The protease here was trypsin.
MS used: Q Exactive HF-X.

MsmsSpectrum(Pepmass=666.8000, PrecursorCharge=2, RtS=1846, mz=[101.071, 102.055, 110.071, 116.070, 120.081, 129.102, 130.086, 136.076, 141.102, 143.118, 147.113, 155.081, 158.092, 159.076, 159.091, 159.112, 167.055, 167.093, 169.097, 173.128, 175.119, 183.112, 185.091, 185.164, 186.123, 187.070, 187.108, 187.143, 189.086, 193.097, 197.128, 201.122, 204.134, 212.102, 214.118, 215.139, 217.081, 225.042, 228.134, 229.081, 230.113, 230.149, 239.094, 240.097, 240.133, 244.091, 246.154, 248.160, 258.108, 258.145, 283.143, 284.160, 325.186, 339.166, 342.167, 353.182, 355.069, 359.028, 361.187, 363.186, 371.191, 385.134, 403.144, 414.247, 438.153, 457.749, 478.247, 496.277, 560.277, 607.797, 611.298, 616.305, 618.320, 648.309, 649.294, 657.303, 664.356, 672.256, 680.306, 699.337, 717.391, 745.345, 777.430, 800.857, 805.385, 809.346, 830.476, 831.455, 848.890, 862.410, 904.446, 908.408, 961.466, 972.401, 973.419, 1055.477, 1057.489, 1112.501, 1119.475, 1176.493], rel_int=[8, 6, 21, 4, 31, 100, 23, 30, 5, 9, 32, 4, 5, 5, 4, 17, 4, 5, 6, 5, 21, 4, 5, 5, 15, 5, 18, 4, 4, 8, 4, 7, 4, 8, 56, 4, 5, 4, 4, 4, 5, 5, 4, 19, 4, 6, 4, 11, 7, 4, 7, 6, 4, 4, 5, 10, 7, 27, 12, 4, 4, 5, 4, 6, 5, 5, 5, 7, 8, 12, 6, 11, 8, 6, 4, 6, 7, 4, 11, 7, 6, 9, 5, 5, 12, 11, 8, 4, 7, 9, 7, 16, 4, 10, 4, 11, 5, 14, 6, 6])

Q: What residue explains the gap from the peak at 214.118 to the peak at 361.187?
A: The spacing of 147.069 matches phenylalanine (F), whose residue mass is 147.068.

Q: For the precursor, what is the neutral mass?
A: The value is 1331.585 Da, the product of (m/z − 1.00728) and 2.

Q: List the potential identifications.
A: (+57.02)-VGFYESDVM(+15.99)GR 85%

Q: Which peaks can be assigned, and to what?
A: a_1 129.102; b_2 214.118; immonium F 120.081; immonium Y 136.076; y_1 175.119; y_8-CH4SO 908.408; a_2 186.123; y_10-CH4SO 1112.501; b_3 361.187; y_6 680.306; y_9-CH4SO 1055.477; y_7 809.346; y_6-CH4SO 616.305; y_8 972.401; y_7-CH4SO 745.345; y_4-CH4SO 414.247; immonium E 102.055; y_9 1119.475; y_10 1176.493; y_4 478.247; y_1-NH3 158.092

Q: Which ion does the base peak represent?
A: Peak m/z 129.102 -> a_1: the first residue (V), charge 1+, minus CO.